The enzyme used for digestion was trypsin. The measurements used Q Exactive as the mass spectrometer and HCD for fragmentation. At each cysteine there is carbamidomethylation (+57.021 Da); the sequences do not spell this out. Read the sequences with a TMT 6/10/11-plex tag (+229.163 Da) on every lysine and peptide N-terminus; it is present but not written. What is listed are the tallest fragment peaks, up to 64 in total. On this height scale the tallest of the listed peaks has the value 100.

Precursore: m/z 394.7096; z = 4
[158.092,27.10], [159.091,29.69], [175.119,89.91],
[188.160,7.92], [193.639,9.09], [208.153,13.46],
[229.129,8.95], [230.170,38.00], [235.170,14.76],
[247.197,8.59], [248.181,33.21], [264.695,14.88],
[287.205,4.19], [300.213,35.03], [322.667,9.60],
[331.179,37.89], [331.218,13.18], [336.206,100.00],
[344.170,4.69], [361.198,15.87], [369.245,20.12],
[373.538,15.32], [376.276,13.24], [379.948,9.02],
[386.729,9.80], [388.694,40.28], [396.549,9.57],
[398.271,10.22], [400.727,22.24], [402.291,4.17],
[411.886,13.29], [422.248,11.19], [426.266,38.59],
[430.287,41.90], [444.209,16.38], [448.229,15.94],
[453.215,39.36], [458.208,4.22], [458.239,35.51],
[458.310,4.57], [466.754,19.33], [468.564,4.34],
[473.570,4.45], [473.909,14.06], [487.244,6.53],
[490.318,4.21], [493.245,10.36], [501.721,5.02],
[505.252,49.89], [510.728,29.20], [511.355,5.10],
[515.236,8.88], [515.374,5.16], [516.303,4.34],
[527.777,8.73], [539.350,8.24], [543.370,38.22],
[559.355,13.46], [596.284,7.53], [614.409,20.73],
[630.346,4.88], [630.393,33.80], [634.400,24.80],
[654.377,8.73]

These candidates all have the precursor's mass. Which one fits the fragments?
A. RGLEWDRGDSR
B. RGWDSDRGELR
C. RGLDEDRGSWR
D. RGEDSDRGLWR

Final answer: C, RGLDEDRGSWR.

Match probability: 99%
Peaks accounted for: 158.092 -> y(1)-NH3, 159.091 -> imm W, 175.119 -> y(1), 193.639 -> b(1)^2+, 230.170 -> intact tag, 322.667 -> y(5)-NH3^2+, 331.179 -> y(5)^2+, 336.206 -> b(4)^2+, 344.170 -> y(2)-NH3, 361.198 -> y(2), 388.694 -> y(6)^2+, 400.727 -> b(5)^2+, 426.266 -> b(2)-NH3, 444.209 -> y(7)-H2O^2+, 448.229 -> y(3), 453.215 -> y(7)^2+, 458.239 -> b(6)^2+, 487.244 -> y(4)-H2O, 501.721 -> y(8)-H2O^2+, 505.252 -> y(4), 510.728 -> y(8)^2+, 527.777 -> b(7)-NH3^2+, 539.350 -> b(3)-NH3, 654.377 -> b(4)-NH3